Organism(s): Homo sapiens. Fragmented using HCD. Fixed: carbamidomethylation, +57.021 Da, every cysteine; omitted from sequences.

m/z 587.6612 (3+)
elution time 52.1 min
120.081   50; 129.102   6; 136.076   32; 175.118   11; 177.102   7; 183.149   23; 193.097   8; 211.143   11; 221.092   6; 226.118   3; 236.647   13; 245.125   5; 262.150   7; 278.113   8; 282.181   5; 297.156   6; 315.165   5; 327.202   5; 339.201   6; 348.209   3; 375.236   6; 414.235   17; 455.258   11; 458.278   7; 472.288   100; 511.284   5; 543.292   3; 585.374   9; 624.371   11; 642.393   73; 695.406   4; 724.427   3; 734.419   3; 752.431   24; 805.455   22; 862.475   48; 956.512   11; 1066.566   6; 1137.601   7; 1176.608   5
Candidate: SRAVPLAGFGYGLPISR (fairly confident)
Molecular formula: C81H129N23O21
Error: -6.6 ppm
Matched intensity: 84%
Observed mass: 1759.962 Da
Order taken from the database: S1-L6
Peaks accounted for: 120.081 (Imm-F), 136.076 (Imm-Y), 175.118 (y1), 183.149 (int PL-28), 193.097 (int GY-28), 211.143 (int PL), 221.092 (int GY), 236.647 (y4^2), 245.125 (y2-17), 262.150 (y2), 278.113 (int GYG), 282.181 (int PLA), 339.201 (int PLAG), 348.209 (b7^2), 375.236 (y3), 455.258 (y4-17), 472.288 (y4), 543.292 (int PLAGFG), 585.374 (y5), 642.393 (y6), 752.431 (b8), 805.455 (y7), 862.475 (y8), 1066.566 (y10), 1137.601 (y11), 1176.608 (b12)